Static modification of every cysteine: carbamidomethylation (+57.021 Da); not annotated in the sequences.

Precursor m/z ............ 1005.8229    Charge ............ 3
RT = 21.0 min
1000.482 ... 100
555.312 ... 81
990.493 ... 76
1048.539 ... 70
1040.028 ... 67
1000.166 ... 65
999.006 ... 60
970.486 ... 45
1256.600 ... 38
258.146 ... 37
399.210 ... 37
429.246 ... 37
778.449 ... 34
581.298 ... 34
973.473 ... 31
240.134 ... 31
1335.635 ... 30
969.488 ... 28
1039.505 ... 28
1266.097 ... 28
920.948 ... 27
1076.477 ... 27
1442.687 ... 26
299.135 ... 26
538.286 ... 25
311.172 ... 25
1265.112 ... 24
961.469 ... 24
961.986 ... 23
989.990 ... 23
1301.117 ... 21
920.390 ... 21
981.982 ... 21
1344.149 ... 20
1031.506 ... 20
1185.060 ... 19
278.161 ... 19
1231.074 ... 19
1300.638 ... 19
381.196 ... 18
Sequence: unidentified
Precursor neutral mass: 3014.447 Da

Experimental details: The sample derives from Homo sapiens. Sample details: material: in vitro kinase reaction (recombinant GST-HIF1a); treatment: kinase: PLK1 T210D (active). Proteolysis: trypsin. Data were collected with HCD fragmentation on Q Exactive.